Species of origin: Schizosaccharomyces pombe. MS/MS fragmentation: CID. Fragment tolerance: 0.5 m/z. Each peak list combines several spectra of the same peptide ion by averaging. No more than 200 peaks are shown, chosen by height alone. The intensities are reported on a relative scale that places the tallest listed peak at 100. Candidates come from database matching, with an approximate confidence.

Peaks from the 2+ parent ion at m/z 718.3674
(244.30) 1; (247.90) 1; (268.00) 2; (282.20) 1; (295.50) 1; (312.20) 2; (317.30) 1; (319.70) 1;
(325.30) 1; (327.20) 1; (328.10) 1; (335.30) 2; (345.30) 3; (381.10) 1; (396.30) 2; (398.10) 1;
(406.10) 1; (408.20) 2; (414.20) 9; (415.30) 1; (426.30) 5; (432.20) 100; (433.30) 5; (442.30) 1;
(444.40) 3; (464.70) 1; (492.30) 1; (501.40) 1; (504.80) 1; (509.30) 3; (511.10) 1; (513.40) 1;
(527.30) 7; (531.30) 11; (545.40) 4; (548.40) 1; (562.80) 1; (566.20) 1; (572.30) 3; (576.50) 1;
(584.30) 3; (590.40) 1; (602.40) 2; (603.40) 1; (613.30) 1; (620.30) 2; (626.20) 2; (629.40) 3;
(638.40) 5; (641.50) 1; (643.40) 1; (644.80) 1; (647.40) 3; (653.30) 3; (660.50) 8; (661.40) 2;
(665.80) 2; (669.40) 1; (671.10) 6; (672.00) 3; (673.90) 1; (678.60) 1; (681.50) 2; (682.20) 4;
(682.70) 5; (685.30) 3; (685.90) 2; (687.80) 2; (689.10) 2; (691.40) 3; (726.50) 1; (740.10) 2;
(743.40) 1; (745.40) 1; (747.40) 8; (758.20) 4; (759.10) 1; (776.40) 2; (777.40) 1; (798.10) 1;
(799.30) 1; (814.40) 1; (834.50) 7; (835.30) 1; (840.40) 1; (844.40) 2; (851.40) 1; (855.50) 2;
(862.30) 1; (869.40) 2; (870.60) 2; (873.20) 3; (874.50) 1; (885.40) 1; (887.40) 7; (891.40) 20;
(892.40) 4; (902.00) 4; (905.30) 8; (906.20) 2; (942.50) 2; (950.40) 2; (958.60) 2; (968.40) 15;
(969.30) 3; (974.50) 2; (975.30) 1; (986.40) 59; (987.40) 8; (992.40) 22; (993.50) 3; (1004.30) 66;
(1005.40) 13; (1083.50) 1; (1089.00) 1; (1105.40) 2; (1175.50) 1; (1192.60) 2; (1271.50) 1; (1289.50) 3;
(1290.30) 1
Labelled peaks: [(432.20, "y(4)"), (1004.30, "b(11)"), (986.40, "b(11)-H2O"), (992.40, "y(10)"), (891.40, "y(9)"), (1005.40, "b(11) iso1"), (531.30, "y(5)"), (414.20, "y(4)-H2O"), (987.40, "b(11)-H2O iso1"), (660.50, "y(6)"), (905.30, "b(10)"), (747.40, "y(7)"), (527.30, "b(6)-H2O"), (887.40, "b(10)-H2O"), (834.50, "y(8)"), (426.30, "b(5)-H2O"), (433.30, "y(4) iso1"), (545.40, "b(6)"), (758.20, "b(9)-H2O"), (892.40, "y(9) iso1"), (647.40, "y(13)^2"), (1289.50, "b(14)"), (444.40, "b(5)"), (993.50, "y(10) iso1"), (584.30, "b(7)-H2O"), (974.50, "y(10)-H2O"), (776.40, "b(9)"), (1105.40, "y(11)"), (661.40, "y(6) iso1"), (906.20, "b(10) iso1"), (759.10, "b(9)-H2O iso1"), (415.30, "y(4)-H2O iso1"), (1290.30, "b(14) iso1"), (777.40, "b(9) iso1")]
ID: AATSLTGSSEVPSTK, firm
PTMs: none; Molecular formula: C59H102N16O25; Theoretical neutral mass: 1434.7202 Da; Share of listed intensity explained: 72%; Backbone bonds with an ion: 10 of 14; Species: Schizosaccharomyces pombe; Order not shown by the fragments: T3-S4, P12-T14